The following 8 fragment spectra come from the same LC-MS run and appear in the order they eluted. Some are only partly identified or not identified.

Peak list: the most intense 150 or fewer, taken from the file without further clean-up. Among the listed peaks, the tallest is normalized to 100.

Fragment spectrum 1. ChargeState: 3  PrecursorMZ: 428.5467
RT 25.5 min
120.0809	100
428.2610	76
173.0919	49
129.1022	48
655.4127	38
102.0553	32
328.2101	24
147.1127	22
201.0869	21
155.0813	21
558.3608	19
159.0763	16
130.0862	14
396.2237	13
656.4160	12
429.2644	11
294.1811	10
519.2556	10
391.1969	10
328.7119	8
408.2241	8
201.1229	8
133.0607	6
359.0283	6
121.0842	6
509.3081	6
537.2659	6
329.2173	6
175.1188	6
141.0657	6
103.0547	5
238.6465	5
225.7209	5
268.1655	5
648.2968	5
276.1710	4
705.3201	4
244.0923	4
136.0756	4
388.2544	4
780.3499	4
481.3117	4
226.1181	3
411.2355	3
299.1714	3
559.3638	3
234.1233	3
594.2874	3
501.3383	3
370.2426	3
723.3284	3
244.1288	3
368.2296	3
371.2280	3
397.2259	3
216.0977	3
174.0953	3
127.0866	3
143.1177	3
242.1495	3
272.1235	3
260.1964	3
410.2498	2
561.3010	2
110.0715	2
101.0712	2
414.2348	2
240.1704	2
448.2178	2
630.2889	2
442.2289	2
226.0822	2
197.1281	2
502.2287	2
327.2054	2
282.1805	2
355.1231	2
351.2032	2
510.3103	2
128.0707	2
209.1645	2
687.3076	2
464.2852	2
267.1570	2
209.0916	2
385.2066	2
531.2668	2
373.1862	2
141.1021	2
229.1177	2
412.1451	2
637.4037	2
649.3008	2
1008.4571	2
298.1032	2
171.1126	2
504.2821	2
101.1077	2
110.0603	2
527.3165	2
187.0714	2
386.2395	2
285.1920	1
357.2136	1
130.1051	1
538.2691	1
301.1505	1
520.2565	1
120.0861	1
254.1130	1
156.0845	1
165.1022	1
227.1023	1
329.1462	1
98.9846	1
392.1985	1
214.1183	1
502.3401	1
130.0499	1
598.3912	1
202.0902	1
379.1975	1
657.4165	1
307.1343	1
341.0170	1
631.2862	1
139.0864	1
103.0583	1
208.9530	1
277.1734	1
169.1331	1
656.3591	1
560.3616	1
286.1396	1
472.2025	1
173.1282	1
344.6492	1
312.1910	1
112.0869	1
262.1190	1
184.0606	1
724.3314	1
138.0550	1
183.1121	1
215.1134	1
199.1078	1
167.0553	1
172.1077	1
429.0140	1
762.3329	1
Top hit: FKDLGE(cam)ENFK
Confidence: 0.60
Runners-up: (cam)-FKDLGEENFK, 0.10; anything else, 0.30
The peaks do not settle the modification site.
Observed mass: 1282.618 Da
Labelled peaks for the first candidate:
147.1127 → y1
294.1811 → y2
408.2241 → y3
537.2659 → y4
723.3284 → y5
780.3499 → y6
1008.4571 → y8
276.1710 → b2
391.1969 → b3
504.2821 → b4
561.3010 → b5
129.1022 → y1-H2O
130.0862 → y1-NH3
519.2556 → y4-H2O
705.3201 → y5-H2O
762.3329 → y6-H2O
373.1862 → b3-H2O
244.1288 → b4-NH3^2
286.1396 → internal DLG
357.2136 → internal KDL
414.2348 → internal KDLG
472.2025 → internal DLGE(cam)
101.1077 → Imm-K
102.0553 → Imm-E
120.0809 → Imm-F
103.0583 → Imm-E+i
121.0842 → Imm-F+i
130.1051 → y1-H2O+i
277.1734 → b2+i
392.1985 → b3+i
520.2565 → y4-H2O+i
538.2691 → y4+i
724.3314 → y5+i

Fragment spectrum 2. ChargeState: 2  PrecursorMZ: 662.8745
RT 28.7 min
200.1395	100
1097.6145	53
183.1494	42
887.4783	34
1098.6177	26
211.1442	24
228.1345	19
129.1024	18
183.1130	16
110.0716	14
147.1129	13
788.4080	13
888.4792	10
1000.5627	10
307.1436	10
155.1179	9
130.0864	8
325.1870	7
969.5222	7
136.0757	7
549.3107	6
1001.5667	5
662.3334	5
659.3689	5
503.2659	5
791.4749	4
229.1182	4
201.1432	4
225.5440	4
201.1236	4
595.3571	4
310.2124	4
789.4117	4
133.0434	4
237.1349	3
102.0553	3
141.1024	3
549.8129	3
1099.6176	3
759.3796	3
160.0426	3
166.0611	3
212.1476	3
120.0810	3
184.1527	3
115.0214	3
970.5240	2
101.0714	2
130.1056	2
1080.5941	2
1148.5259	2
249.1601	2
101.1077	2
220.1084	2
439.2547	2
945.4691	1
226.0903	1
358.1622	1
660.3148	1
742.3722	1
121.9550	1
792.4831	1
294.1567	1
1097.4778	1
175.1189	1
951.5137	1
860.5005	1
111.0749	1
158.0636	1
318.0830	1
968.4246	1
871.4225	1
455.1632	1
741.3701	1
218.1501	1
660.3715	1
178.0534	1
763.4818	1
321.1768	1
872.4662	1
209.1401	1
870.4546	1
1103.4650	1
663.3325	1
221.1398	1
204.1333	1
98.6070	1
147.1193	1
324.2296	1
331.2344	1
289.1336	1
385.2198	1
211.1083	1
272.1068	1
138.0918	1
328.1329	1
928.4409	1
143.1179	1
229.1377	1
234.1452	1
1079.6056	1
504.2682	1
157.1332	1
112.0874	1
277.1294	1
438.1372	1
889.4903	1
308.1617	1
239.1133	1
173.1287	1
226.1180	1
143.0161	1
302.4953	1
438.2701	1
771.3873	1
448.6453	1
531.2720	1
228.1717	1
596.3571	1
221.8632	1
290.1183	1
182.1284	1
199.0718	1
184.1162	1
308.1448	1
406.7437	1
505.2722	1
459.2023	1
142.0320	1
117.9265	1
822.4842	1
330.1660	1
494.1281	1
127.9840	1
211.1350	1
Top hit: NLPIVERPVC(cam)K
Confidence: 0.90
Runners-up: NLPLVERPVC(cam)K, 0.05
I/L variants: identical fragment masses.
Observed mass: 1323.734 Da
Peptide ends: one end was not made by the enzyme
Labelled peaks for the first candidate:
147.1129 → y1
307.1436 → y2
503.2659 → y4
659.3689 → y5
788.4080 → y6
887.4783 → y7
1000.5627 → y8
1097.6145 → y9
549.3107 → y9^2
228.1345 → b2
325.1870 → b3
438.2701 → b4
822.4842 → b7
129.1024 → y1-H2O
130.0864 → y1-NH3
289.1336 → y2-H2O
290.1183 → y2-NH3
771.3873 → y6-NH3
870.4546 → y7-NH3
1079.6056 → y9-H2O
1080.5941 → y9-NH3
211.1083 → b2-NH3
308.1617 → b3-NH3
200.1395 → a2
183.1494 → internal LP-CO
201.1236 → internal VE-CO
211.1442 → internal LP
229.1182 → internal VE
310.2124 → internal PIV
324.2296 → internal LPI
385.2198 → internal VER
439.2547 → internal PIVE
595.3571 → internal PIVER
101.1077 → Imm-K
102.0553 → Imm-E
112.0874 → Imm-R-NH3
133.0434 → Imm-C(cam)
130.1056 → y1-H2O+i
184.1527 → internal LP-CO+i
201.1432 → a2+i
212.1476 → internal LP+i
229.1377 → b2+i
308.1448 → y2+i
504.2682 → y4+i
549.8129 → y9^2+i
596.3571 → internal PIVER+i
660.3715 → y5+i
789.4117 → y6+i
888.4792 → y7+i
889.4903 → y7+2i
1001.5667 → y8+i
1098.6177 → y9+i
1099.6176 → y9+2i

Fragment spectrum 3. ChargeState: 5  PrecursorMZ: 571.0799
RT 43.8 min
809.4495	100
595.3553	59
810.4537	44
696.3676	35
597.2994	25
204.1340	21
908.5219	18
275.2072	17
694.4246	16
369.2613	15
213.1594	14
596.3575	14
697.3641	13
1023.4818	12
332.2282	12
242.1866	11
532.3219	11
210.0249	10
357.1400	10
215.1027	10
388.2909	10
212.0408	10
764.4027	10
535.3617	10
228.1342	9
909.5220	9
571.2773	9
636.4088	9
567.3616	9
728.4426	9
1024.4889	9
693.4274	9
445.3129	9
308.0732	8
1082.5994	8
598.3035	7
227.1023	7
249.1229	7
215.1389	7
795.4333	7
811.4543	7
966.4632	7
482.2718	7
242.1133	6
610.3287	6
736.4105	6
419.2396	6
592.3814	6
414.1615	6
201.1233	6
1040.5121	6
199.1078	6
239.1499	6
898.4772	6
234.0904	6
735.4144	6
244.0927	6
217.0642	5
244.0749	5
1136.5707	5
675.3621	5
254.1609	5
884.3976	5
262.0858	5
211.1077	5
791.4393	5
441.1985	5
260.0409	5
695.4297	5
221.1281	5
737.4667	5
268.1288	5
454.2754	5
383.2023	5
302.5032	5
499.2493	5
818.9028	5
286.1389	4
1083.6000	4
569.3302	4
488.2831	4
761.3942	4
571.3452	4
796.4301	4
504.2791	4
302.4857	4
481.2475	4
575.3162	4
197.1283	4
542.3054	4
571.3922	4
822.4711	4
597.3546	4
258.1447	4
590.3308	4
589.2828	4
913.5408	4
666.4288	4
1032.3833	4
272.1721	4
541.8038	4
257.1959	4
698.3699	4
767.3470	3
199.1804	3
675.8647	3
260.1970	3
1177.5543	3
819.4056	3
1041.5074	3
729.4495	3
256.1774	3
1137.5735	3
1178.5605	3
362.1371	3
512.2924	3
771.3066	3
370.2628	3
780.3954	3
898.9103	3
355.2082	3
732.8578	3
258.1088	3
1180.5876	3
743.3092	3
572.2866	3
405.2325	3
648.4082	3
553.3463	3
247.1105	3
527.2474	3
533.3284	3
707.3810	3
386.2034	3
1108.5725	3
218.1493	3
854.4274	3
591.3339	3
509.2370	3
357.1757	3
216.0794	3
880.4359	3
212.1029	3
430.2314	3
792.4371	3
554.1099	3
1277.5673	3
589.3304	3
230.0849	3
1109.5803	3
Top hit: LVRPEVDVM(ox)C(cam)TAFHDNEE(cam)TFLKK
Confidence: 0.25
Runners-up: LVRPEVDVM(ox)C(cam)TAFHDNEETFLKK(cam), 0.20; LVRPEVDVM(ox)C(cam)TAFHDNEETFLK(cam)K, 0.15; LVRPEVDVM(ox)C(cam)TAFH(cam)DNEETFLKK, 0.10; anything else, 0.30
The peaks do not settle the modification site.
Observed mass: 2850.363 Da
Labelled peaks for the first candidate:
275.2072 → y2
388.2909 → y3
535.3617 → y4
636.4088 → y5
822.4711 → y6
1180.5876 → y9
732.8578 → y11^2
818.9028 → y13^2
898.9103 → y14^2
213.1594 → b2
369.2613 → b3
595.3553 → b5
694.4246 → b6
809.4495 → b7
405.2325 → b7^2
908.5219 → b8
257.1959 → y2-H2O
791.4393 → b7-H2O
567.3616 → a5
666.4288 → a6
362.1371 → internal DVM(ox)
383.2023 → internal RPE
441.1985 → internal PEVD
482.2718 → internal VRPE
370.2628 → b3+i
596.3575 → b5+i
695.4297 → b6+i
792.4371 → b7-H2O+i
810.4537 → b7+i
811.4543 → b7+2i
819.4056 → y13^2+i
909.5220 → b8+i

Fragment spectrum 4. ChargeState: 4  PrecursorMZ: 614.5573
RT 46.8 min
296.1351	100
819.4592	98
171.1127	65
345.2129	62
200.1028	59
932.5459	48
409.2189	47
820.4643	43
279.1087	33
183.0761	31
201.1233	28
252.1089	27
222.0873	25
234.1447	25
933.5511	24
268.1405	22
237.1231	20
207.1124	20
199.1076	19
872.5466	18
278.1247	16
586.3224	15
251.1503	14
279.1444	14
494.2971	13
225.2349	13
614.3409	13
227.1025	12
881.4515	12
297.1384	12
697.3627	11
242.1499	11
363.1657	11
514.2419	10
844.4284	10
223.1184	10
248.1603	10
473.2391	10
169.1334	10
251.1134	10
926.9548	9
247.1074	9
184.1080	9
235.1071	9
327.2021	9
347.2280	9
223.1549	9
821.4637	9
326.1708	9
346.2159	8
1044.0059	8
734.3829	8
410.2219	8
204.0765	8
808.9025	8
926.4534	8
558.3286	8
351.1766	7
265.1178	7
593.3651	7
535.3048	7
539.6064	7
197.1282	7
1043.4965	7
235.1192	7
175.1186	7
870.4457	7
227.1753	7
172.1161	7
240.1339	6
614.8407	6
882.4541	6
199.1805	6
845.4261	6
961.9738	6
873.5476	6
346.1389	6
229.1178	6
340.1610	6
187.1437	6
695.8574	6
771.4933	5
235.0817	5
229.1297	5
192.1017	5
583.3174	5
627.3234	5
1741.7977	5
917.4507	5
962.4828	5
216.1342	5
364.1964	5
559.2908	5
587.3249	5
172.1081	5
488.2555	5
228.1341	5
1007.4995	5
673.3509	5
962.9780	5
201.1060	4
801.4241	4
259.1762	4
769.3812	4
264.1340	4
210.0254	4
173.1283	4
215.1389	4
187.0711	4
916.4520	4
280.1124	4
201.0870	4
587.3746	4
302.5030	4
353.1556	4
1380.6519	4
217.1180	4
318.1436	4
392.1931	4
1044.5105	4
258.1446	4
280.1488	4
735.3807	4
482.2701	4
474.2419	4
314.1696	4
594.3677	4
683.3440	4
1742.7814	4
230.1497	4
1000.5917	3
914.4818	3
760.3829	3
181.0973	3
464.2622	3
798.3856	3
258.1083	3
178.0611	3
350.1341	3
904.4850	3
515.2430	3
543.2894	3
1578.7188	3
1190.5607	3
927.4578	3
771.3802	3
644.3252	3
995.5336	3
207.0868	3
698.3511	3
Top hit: AVAQYADTVRPEFYFNTHPTK
Confidence: 0.99
Runners-up: none
Species: Homo sapiens
Observed mass: 2454.200 Da
Peptide ends: one end was not made by the enzyme
Labelled peaks:
248.1603 → y2
345.2129 → y3
482.2701 → y4
583.3174 → y5
697.3627 → y6
844.4284 → y7
1007.4995 → y8
1380.6519 → y11
926.4534 → y15^2
961.9738 → y16^2
1043.4965 → y17^2
171.1127 → b2
242.1499 → b3
230.1497 → y2-H2O
327.2021 → y3-H2O
464.2622 → y4-H2O
917.4507 → y15-H2O^2
172.1161 → b2+i
346.2159 → y3+i
845.4261 → y7+i
926.9548 → y15^2+i
927.4578 → y15^2+2i
962.4828 → y16^2+i
962.9780 → y16^2+2i
1044.0059 → y17^2+i
1044.5105 → y17^2+2i

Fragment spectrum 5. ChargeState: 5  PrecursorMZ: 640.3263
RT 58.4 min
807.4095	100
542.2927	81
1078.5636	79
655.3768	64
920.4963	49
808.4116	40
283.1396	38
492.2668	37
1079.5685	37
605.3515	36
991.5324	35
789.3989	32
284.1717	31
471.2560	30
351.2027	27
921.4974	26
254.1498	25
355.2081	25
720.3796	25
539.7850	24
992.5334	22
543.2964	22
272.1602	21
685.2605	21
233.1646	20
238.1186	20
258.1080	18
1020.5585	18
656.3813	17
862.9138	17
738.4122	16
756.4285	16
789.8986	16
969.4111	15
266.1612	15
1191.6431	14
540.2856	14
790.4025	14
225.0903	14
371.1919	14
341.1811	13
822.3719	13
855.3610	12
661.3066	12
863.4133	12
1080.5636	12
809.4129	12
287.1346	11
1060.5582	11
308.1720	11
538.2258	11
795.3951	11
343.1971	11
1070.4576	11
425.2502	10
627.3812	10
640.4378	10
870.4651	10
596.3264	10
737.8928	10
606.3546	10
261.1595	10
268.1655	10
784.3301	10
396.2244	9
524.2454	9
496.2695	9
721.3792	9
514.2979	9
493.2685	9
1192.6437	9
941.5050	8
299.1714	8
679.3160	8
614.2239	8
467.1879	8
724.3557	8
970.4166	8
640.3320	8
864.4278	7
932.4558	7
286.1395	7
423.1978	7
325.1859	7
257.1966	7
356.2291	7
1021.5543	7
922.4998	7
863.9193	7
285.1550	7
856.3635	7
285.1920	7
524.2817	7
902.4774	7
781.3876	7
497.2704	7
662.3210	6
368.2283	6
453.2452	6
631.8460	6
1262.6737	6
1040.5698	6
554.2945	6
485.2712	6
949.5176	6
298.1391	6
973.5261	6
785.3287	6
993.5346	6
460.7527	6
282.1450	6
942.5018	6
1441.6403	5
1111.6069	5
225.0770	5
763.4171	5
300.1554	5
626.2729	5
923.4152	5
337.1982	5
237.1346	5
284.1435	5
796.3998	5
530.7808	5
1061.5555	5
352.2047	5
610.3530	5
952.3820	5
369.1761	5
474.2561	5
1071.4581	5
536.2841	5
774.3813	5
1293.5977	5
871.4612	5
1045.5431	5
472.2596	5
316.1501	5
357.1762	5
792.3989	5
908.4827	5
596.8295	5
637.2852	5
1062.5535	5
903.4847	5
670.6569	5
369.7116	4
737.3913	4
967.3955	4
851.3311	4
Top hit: (cam)-KVADALTNAVAHVDDM(ox)PNALSALSDLHAHK
Confidence: 0.70
Runners-up: anything else, 0.30
Observed mass: 3196.595 Da
Labelled peaks:
284.1717 → y2
355.2081 → y3
492.2668 → y4
605.3515 → y5
720.3796 → y6
807.4095 → y7
920.4963 → y8
460.7527 → y8^2
991.5324 → y9
496.2695 → y9^2
1078.5636 → y10
539.7850 → y10^2
1191.6431 → y11
596.3264 → y11^2
1262.6737 → y12
631.8460 → y12^2
737.3913 → y14^2
285.1920 → b2
356.2291 → b3
471.2560 → b4
542.2927 → b5
655.3768 → b6
756.4285 → b7
870.4651 → b8
941.5050 → b9
1040.5698 → b10
1111.6069 → b11
789.3989 → b15^2
862.9138 → b16^2
266.1612 → y2-H2O
337.1982 → y3-H2O
474.2561 → y4-H2O
902.4774 → y8-H2O
973.5261 → y9-H2O
1060.5582 → y10-H2O
530.7808 → y10-H2O^2
268.1655 → b2-NH3
453.2452 → b4-H2O
524.2817 → b5-H2O
738.4122 → b7-H2O
369.7116 → b7-H2O^2
257.1966 → a2
514.2979 → a5
627.3812 → a6
237.1346 → internal HV
254.1498 → internal ALS-H2O
258.1080 → internal ADA
272.1602 → internal ALS
283.1396 → internal PNA
285.1550 → internal NAV
286.1395 → internal VAD
287.1346 → internal TNA
298.1391 → internal LSD-H2O
299.1714 → internal NAL
300.1554 → internal DAL
308.1720 → internal VAH
316.1501 → internal LSD
343.1971 → internal ALSA
357.1762 → internal VADA
371.1919 → internal ADAL
396.2244 → internal PNAL
423.1978 → internal AHVD
467.1879 → internal HVDD
554.2945 → internal PNALSA
284.1435 → internal PNA+i
472.2596 → b4+i
493.2685 → y4+i
540.2856 → y10^2+i
543.2964 → b5+i
596.8295 → y11^2+i
606.3546 → y5+i
656.3813 → b6+i
721.3792 → y6+i
789.8986 → b15^2+i
790.4025 → b15^2+2i
808.4116 → y7+i
809.4129 → y7+2i
863.4133 → b16^2+i
863.9193 → b16^2+2i
864.4278 → b16^2+3i
871.4612 → b8+i
903.4847 → y8-H2O+i
921.4974 → y8+i
922.4998 → y8+2i
942.5018 → b9+i
992.5334 → y9+i
993.5346 → y9+2i
1061.5555 → y10-H2O+i
1062.5535 → y10-H2O+2i
1079.5685 → y10+i
1080.5636 → y10+2i
1192.6437 → y11+i

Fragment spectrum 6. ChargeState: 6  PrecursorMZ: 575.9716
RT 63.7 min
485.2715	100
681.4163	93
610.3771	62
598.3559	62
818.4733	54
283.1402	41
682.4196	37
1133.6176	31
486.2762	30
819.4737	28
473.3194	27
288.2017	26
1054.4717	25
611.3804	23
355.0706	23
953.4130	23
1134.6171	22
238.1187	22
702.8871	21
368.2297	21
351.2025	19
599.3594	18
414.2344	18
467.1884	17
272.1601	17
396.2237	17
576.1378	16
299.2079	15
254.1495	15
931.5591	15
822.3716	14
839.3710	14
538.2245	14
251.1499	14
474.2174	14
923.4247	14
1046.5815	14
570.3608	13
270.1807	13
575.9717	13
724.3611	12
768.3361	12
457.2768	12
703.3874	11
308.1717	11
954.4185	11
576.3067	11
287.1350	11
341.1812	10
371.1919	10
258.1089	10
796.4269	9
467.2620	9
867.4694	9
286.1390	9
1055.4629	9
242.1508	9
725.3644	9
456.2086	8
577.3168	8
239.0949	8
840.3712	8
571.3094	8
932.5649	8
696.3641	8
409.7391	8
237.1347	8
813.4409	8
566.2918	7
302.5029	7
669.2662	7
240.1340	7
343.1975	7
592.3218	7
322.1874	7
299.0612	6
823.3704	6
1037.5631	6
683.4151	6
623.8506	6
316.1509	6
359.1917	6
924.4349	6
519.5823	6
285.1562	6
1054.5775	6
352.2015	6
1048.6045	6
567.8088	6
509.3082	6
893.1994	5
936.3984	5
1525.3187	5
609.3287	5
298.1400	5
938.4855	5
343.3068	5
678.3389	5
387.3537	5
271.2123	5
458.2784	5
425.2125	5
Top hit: KVADALTNAVAHVDDMPNALSALSDLHAHK(cam)LR
Confidence: 0.65
Runners-up: KVADALTNAVAHVDDMPNALSALSDLHAH(cam)KLR, 0.10; anything else, 0.25
The peaks do not settle the modification site.
Observed mass: 3449.786 Da
Labelled peaks for the first candidate:
288.2017 → y2
473.3194 → y3
610.3771 → y4
681.4163 → y5
818.4733 → y6
409.7391 → y6^2
931.5591 → y7
1046.5815 → y8
1133.6176 → y9
623.8506 → y10^2
702.8871 → y12^2
299.2079 → b3
414.2344 → b4
485.2715 → b5
598.3559 → b6
813.4409 → b8
1054.5775 → b11
396.2237 → b4-H2O
467.2620 → b5-H2O
796.4269 → b8-NH3
1037.5631 → b11-NH3
271.2123 → a3
457.2768 → a5
570.3608 → a6
575.9717 → p^6
237.1347 → internal HV
242.1508 → internal AVA
251.1499 → internal LH
254.1495 → internal ALS-H2O
258.1089 → internal ADA
272.1601 → internal ALS
283.1402 → internal PNA
285.1562 → internal NAV
286.1390 → internal VAD
287.1350 → internal TNA
298.1400 → internal LSD-H2O
308.1717 → internal VAH
316.1509 → internal LSD
322.1874 → internal LHA
343.1975 → internal ALSA
359.1917 → internal SALS
371.1919 → internal ADAL
467.1884 → internal HVDD
458.2784 → a5+i
486.2762 → b5+i
576.1378 → p^6+i
576.3067 → p^6+2i
599.3594 → b6+i
611.3804 → y4+i
682.4196 → y5+i
703.3874 → y12^2+i
819.4737 → y6+i
932.5649 → y7+i
1134.6171 → y9+i

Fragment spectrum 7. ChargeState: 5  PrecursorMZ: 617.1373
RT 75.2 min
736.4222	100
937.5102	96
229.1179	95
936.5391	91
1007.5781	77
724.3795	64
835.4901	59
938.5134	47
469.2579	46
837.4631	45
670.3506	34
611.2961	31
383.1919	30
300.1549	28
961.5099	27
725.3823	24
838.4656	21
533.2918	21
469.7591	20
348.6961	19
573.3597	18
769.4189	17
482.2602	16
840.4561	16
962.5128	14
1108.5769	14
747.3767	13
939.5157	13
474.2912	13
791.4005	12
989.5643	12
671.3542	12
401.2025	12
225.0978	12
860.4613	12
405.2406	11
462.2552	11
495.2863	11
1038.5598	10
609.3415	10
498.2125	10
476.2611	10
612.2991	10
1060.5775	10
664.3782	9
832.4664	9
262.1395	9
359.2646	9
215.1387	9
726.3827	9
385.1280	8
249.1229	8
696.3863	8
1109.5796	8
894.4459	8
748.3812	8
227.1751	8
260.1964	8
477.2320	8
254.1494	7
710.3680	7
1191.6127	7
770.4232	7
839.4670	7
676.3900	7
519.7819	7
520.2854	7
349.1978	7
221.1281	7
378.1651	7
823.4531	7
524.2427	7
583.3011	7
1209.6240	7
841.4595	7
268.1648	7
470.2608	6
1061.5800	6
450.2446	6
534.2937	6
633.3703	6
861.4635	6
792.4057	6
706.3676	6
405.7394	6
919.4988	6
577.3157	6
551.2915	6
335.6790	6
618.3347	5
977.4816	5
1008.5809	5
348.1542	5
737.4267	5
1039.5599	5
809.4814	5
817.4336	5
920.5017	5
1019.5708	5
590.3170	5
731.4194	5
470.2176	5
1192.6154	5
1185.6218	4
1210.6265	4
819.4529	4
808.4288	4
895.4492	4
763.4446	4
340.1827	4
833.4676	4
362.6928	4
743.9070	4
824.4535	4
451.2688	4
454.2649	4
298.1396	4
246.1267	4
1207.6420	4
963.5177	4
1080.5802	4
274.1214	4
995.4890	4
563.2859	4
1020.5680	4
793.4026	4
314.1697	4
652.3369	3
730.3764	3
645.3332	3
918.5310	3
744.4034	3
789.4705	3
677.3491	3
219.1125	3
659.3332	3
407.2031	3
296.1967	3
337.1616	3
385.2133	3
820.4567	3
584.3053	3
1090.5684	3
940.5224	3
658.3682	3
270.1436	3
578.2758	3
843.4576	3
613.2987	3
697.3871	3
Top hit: LLSHC(cam)LLVTLAAH(cam)LPAEFTPAVHASLDK
Confidence: 0.65
Runners-up: LLSHC(cam)LLVTLAAHLPAE(cam)FTPAVHASLDK, 0.05; anything else, 0.30
The peaks do not settle the modification site.
Observed mass: 3080.650 Da
Labelled peaks for the first candidate:
262.1395 → y2
462.2552 → y4
533.2918 → y5
670.3506 → y6
335.6790 → y6^2
769.4189 → y7
385.2133 → y7^2
840.4561 → y8
937.5102 → y9
469.2579 → y9^2
1038.5598 → y10
519.7819 → y10^2
1185.6218 → y11
227.1751 → b2
451.2688 → b4
611.2961 → b5
724.3795 → b6
362.6928 → b6^2
837.4631 → b7
936.5391 → b8
743.9070 → b13^2
652.3369 → y6-H2O
919.4988 → y9-H2O
296.1967 → b3-H2O
706.3676 → b6-H2O
819.4529 → b7-H2O
1019.5708 → b9-H2O
583.3011 → a5
696.3863 → a6
268.1648 → internal PAV
270.1436 → internal TPA
298.1396 → internal PAE
337.1616 → internal AAH(cam)
348.1542 → internal AEF
378.1651 → internal EFT
385.1280 → internal SHC(cam)
450.2446 → internal LAAH(cam)
476.2611 → internal AH(cam)LP
498.2125 → internal LSHC(cam)
469.7591 → y9^2+i
470.2608 → y9^2+2i
520.2854 → y10^2+i
534.2937 → y5+i
584.3053 → a5+i
612.2991 → b5+i
613.2987 → b5+2i
671.3542 → y6+i
697.3871 → a6+i
725.3823 → b6+i
726.3827 → b6+2i
744.4034 → b13^2+i
770.4232 → y7+i
820.4567 → b7-H2O+i
838.4656 → b7+i
839.4670 → b7+2i
841.4595 → y8+i
920.5017 → y9-H2O+i
938.5134 → y9+i
939.5157 → y9+2i
940.5224 → y9+3i
1020.5680 → b9-H2O+i
1039.5599 → y10+i

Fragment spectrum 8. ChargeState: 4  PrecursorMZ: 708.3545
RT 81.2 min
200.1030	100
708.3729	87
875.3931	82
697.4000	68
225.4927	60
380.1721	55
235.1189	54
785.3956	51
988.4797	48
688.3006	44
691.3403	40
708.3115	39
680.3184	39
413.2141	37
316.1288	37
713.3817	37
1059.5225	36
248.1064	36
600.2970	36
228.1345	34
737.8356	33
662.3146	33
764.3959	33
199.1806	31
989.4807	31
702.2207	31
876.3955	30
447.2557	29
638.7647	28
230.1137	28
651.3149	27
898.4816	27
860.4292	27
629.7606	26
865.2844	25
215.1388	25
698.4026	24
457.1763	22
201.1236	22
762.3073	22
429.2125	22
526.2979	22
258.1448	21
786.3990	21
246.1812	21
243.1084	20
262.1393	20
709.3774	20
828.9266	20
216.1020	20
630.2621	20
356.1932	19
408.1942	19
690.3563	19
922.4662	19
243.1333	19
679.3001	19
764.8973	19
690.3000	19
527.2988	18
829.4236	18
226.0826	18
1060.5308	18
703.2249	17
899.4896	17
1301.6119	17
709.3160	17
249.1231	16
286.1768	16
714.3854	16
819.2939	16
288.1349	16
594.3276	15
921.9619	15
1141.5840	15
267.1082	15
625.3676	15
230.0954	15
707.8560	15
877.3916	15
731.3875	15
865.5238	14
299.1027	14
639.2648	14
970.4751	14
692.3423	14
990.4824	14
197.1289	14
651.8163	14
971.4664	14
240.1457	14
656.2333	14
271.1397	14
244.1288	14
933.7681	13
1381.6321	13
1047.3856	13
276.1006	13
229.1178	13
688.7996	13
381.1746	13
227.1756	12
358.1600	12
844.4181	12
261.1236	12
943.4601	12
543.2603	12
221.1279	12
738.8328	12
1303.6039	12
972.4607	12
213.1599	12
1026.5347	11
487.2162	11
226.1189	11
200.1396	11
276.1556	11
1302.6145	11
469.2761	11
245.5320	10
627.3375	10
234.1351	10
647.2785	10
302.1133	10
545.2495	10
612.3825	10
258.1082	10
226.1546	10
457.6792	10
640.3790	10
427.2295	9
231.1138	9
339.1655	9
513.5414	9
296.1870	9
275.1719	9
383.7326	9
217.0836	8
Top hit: (cam)-SMGGKEDLIWELLNQAQEHFGKDK
Confidence: 0.60
Runners-up: SM(cam)GGKEDLIWELLNQAQEHFGKDK, 0.05; anything else, 0.35
The peaks do not settle the modification site.
Observed mass: 2829.389 Da
Labelled peaks for the first candidate:
262.1393 → y2
447.2557 → y4
594.3276 → y5
731.3875 → y6
860.4292 → y7
1059.5225 → y9
1301.6119 → y11
651.3149 → y11^2
764.3959 → y13^2
828.9266 → y14^2
690.3563 → y17^3
276.1006 → b2
647.2785 → b6
762.3073 → b7
875.3931 → b8
988.4797 → b9
1303.6039 → b11
921.9619 → b16^2
244.1288 → y2-H2O
713.3817 → y6-H2O
1026.5347 → y17-NH3^2
970.4751 → b9-H2O
971.4664 → b9-NH3
248.1064 → a2
356.1932 → internal LNQ
358.1600 → internal EDL
427.2295 → internal LNQA
429.2125 → internal IWE
469.2761 → internal LLNQ
651.8163 → y11^2+i
714.3854 → y6-H2O+i
764.8973 → y13^2+i
829.4236 → y14^2+i
876.3955 → b8+i
877.3916 → b8+2i
922.4662 → b16^2+i
989.4807 → b9+i
990.4824 → b9+2i
1060.5308 → y9+i
1302.6145 → y11+i

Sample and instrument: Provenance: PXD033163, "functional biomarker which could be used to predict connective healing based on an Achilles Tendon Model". Sample: Homo sapiens. Experimental condition: material: Achilles tendon biopsy; clinical group: acute Achilles tendon rupture; method: C18 nanoLC, Q Exactive HF, data-dependent HCD. Peptides were produced with trypsin as the protease. For these spectra the fragmentation method was HCD.